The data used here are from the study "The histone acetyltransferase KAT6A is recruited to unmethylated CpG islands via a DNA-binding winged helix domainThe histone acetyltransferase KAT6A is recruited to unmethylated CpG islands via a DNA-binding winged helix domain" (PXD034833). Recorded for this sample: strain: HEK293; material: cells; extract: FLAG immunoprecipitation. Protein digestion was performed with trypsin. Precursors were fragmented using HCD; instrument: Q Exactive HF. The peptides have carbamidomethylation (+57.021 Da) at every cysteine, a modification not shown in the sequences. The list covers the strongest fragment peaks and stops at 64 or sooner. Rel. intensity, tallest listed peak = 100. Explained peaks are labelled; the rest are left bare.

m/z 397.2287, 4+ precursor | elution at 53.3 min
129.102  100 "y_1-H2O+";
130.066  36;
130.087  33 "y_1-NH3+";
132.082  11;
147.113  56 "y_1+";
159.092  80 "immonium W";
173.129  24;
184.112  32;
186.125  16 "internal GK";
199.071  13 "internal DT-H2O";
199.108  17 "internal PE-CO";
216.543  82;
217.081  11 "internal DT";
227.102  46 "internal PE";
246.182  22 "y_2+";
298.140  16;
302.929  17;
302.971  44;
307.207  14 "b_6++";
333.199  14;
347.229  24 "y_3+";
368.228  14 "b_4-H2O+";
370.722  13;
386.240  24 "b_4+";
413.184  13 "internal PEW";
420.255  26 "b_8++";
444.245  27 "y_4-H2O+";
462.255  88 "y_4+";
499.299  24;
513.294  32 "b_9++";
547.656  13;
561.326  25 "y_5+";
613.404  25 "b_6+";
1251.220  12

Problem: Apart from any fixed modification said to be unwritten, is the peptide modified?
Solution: Negative.

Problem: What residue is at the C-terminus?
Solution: K, that is, lysine.

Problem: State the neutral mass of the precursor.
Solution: Result 1584.886 Da; calc: (m/z − 1.00728) × 4.

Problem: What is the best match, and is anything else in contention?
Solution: SGKLKVPEWVDTVK (prob. 0.99)

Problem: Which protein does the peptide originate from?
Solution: Small ribosomal subunit protein eS19 (RPS19, P39019), residues 25 to 38.

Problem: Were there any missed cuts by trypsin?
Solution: 2 (after K3 and K5).

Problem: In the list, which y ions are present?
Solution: y1, y2, y3, y4 and y5.

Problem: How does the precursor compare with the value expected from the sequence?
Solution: Against the calculated m/z of 397.2292, the error is -1.2 ppm.